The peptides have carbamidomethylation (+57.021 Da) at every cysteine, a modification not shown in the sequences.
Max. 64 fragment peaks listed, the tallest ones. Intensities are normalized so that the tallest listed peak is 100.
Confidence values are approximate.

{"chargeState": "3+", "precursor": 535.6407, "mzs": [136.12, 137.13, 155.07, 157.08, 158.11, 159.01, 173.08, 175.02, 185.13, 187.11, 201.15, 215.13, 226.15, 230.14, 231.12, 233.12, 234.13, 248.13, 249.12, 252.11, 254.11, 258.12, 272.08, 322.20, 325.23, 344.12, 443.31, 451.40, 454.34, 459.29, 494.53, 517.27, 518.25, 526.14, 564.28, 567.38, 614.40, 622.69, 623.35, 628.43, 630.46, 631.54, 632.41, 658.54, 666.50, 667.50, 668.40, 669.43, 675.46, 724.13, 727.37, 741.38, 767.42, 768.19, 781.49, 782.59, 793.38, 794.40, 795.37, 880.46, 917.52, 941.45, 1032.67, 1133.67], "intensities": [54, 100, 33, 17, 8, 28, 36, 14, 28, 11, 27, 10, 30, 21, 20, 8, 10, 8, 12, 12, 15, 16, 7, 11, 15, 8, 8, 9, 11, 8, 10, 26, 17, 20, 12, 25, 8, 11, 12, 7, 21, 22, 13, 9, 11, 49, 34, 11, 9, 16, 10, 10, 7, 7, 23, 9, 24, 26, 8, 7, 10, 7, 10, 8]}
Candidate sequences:
1. ASLAETDK(+8)ITLEVAK(+8), probability 99%
Mods: a heavy SILAC label on K8 and a heavy SILAC label on K15; Chemical formula: C57[13C]12H121N13[15N]4O25; Precursor mass error: -0.0 ppm; Matched intensity: 44%; Bond coverage: 13 of 14; Species: Homo sapiens
Annotation: 137.13 (y1-H2O); 155.07 (y1); 159.01 (b2); 226.15 (y2); 254.11 (b3-H2O); 272.08 (b3); 325.23 (y3); 454.34 (y4); 459.29 (y8²⁺); 517.27 (y9²⁺); 567.38 (y5); 658.54 (y12-H2O²⁺); 667.50 (y12²⁺); 668.40 (y6); 669.43 (y6 M+1); 724.13 (y13²⁺); 767.42 (y14²⁺); 781.49 (y7); 782.59 (y7 M+1); 917.52 (y8); 1032.67 (y9); 1133.67 (y10)

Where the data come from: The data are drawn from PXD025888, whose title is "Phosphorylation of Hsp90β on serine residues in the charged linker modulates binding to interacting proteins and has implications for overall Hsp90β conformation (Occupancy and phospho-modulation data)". The sample material stems from Homo sapiens. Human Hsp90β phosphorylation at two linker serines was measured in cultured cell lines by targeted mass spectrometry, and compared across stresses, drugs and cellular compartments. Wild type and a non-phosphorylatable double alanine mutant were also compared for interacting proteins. Tandem mass spectra were obtained on Orbitrap Fusion. Fragment masses are of low resolution, good to about 0.5 m/z.